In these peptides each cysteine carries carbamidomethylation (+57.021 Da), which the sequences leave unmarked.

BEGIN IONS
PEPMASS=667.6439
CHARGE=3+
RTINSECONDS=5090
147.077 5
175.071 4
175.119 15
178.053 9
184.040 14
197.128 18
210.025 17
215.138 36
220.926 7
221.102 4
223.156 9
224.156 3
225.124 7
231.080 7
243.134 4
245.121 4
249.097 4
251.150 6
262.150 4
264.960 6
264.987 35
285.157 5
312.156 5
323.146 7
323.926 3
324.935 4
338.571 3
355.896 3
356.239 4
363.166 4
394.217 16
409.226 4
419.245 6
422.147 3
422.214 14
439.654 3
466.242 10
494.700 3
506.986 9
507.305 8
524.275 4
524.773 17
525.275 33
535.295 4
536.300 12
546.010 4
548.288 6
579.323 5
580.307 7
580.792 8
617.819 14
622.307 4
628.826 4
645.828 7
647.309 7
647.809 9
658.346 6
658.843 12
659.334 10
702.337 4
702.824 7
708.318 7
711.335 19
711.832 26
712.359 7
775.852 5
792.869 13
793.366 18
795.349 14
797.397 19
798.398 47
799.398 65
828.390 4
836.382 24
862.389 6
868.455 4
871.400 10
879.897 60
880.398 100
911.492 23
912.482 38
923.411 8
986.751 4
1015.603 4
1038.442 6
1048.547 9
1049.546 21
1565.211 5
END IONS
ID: ELSSYQRVDQSCEMLR
Assignment confidence: almost certain
Alternative assignments: nothing close
Modified residues: only the fixed ones
Mass error: +0.4 ppm
Explained intensity: 37%
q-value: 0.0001
Fragment assignments:
- y14++ 13C, 880.398
- y14++, 879.897
- a2+, 215.138
- y11++ 13C, 711.832
- y13++, 836.382
- y11++, 711.335
- y12++ 13C, 793.366
- y1+, 175.119
- y6+, 795.349
- y12++, 792.869
- b11++ 13C, 647.809
- y7+, 923.411
- b11++, 647.309
- b2-H2O+, 225.124
- b6+, 708.318
- y11-NH3++, 702.824
- y8+, 1038.442
- y4+, 548.288
- y3+, 419.245
- b3-H2O+, 312.156
- y11-H2O++, 702.337
- b2+, 243.134
Another precursor seems to contribute: VGQHISMIGFSR/2 at m/z 666.35, with y2+ 262.150, b3+ 285.157, b4+ 422.214, y4+ 466.242, b5+ 535.295, y5+ 579.323, y7+ 797.397

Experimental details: Species in the dataset: Leishmania tarentolae and Trypanosoma cruzi cruzi. The enzyme used for digestion was trypsin. The spectra were recorded on Q Exactive.